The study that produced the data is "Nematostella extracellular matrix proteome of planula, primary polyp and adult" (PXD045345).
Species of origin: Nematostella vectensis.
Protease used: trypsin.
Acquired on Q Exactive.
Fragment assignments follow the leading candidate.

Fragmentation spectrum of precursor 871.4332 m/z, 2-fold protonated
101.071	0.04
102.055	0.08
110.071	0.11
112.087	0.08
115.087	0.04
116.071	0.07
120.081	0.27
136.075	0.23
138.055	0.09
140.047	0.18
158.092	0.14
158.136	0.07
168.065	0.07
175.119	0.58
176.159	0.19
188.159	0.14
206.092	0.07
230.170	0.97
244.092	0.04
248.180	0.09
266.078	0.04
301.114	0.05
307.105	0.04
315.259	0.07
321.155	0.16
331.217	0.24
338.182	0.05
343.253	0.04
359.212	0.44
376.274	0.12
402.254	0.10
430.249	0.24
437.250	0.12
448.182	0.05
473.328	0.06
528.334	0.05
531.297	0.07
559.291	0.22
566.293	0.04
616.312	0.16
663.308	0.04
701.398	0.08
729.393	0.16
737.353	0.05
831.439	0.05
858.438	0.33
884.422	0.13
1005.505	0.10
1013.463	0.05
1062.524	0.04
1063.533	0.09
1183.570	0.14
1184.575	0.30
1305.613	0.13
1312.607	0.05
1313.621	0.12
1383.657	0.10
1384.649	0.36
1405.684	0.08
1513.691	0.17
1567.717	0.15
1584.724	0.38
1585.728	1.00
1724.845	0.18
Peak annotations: 175.119 y1; 338.182 y2; 437.250 y3; 566.293 y4; 737.353 y6; 884.422 y7; 1013.463 y8; 1183.570 y10; 1312.607 y11; 1383.657 y12; 359.212 b1; 430.249 b2; 559.291 b3; 616.312 b4; 729.393 b5; 858.438 b6; 1005.505 b7; 1062.524 b8; 1305.613 b10; 158.092 y1-NH3; 321.155 y2-NH3; 663.308 y5-NH3; 331.217 a1; 402.254 a2; 531.297 a3; 701.398 a5; 244.092 int(NE); 301.114 int(GNE); 448.182 int(EFGN); 102.055 E immonium; 112.087 R-NH3 immonium; 120.081 F immonium; 136.075 Y immonium; 230.170 tag ion
Possible identities:
  [TMT6plex]-EAEGLEFGNEVYR: 99%
Modified residues: a TMT 6/10/11-plex tag on the N-terminus; Chemical formula: C74[13C]4H117N18[15N]O26; Calculated mass: 1740.8522 Da; Mass error: -0.2 ppm; Share of listed intensity explained: 56%; Backbone bonds with an ion: 12 of 12; Protein's organism: Nematostella vectensis; Neutral mass: 1740.852 Da; Order taken from the database: none